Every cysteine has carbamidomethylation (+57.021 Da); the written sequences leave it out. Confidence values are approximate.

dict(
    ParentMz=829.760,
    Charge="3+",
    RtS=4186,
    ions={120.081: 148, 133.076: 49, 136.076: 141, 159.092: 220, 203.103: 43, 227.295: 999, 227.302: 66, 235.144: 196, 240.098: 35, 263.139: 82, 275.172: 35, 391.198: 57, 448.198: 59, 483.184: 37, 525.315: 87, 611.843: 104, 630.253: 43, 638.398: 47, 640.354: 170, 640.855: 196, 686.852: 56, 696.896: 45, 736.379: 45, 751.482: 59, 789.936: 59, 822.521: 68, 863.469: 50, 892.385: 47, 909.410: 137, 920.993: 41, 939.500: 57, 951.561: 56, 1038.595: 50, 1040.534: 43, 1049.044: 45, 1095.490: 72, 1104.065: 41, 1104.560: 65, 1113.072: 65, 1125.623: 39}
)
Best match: YVQQENFWIGPSSEALIHLGAK (confidence 0.99)
Modified residues: none
Molecular formula: C115H171N29O33
Theoretical neutral mass: 2486.2594 Da
Matched intensity: 63%
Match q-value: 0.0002
Taxon: Homo sapiens
Residues whose order the peaks leave open: Y1-V2, Q4-N6, H18-L19, G20-K22
Marked peaks: y3 (275.172), y5 (525.315), y6 (638.398), y7 (751.482), y8 (822.521), y9 (951.561), y10 (1038.595), y11 (1125.623), y12 2+ (611.843), y13 2+ (640.354), y14 2+ (696.896), y15 2+ (789.936), y16 2+ (863.469), y19 2+ (1049.044), y20 2+ (1113.072), b2 (263.139), b3 (391.198), b7 (909.410), b8 (1095.490), y19-NH3 2+ (1040.534), y20-H2O 2+ (1104.065), y20-NH3 2+ (1104.560), b7-NH3 (892.385), a2 (235.144), internal-NFW (448.198), imm. F (120.081), imm. Y (136.076), imm. W (159.092), y13 2+ isotope (640.855)

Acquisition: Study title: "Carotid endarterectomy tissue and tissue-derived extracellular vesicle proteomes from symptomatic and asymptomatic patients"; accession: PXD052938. Sample species: Homo sapiens. The protease used was trypsin. The spectra come from Orbitrap Exploris 480, and fragmentation was by HCD.